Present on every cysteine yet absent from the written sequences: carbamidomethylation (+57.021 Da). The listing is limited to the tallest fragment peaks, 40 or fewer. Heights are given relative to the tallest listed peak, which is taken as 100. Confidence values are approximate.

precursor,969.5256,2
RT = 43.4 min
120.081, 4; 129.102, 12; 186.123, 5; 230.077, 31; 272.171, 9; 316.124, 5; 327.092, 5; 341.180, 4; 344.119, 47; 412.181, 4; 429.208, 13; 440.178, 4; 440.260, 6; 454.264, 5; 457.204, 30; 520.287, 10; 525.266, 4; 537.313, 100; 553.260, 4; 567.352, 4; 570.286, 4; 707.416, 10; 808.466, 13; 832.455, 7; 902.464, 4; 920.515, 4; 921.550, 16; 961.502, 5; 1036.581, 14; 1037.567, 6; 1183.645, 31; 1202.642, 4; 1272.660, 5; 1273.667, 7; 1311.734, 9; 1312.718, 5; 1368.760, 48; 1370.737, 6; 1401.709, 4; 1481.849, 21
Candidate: DNNLLGKFDLTGIPPAPR
Confidence: 0.99
Modified residues: none | Explained intensity: 84% | Source protein: Heat shock-related 70 kDa protein 2 (HSPA2, P54652) | Position in protein: 455-472 | Organism: Homo sapiens | Precursor neutral mass: 1937.037 Da
Peaks accounted for: 120.081 (Imm-F) | 186.123 (internal GK) | 230.077 (b2) | 272.171 (y2) | 316.124 (a3) | 327.092 (b3-NH3) | 344.119 (b3) | 429.208 (a4) | 440.178 (b4-NH3) | 440.260 (y4) | 457.204 (b4) | 520.287 (y5-NH3) | 537.313 (y5) | 553.260 (b5-NH3) | 570.286 (b5) | 707.416 (y7) | 808.466 (y8) | 902.464 (b8) | 921.550 (y9) | 1036.581 (y10) | 1183.645 (y11) | 1311.734 (y12) | 1368.760 (y13) | 1481.849 (y14)

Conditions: This sample is of Homo sapiens origin. Recorded for this sample: material: ejaculated spermatozoa. Digestion protease: trypsin. How were the ions fragmented? By HCD.